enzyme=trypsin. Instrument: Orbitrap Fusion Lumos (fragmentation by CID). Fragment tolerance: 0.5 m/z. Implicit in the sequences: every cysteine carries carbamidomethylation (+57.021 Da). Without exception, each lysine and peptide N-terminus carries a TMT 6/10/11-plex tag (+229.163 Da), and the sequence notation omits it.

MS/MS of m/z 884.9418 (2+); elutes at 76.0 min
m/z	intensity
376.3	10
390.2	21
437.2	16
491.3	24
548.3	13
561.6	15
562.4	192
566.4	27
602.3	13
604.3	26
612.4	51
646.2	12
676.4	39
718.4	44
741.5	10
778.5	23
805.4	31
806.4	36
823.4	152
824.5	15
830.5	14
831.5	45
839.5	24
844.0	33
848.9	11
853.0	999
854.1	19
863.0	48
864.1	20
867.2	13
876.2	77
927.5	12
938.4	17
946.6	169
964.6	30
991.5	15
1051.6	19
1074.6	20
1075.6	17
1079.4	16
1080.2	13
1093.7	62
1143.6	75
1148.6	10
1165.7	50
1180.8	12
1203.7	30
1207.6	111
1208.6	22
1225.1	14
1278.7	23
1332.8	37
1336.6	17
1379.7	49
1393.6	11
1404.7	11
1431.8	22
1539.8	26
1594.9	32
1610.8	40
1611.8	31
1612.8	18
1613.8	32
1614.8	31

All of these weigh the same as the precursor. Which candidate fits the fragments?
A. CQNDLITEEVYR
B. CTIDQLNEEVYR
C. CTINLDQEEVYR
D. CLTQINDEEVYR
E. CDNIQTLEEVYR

Chosen: C (CTINLDQEEVYR). Matches (b and y ions) = 9 for A, 13 for B, 19 for C, 11 for D and 9 for E.

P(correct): 0.99
Fragment matches:
- b6, 946.6
- y6, 823.4
- prec-H2O(2+), 876.2
- y9, 1165.7
- y11, 1379.7
- b5, 831.5
- b4, 718.4
- b9, 1332.8
- y6-NH3, 806.4
- b11, 1594.9
- y6-H2O, 805.4
- b8, 1203.7
- y4, 566.4
- b3, 604.3
- b2, 491.3
- y10, 1278.7
- b10, 1431.8
- b1, 390.2
- b7, 1074.6
- b7 isotope, 1075.6
- y6 isotope, 824.5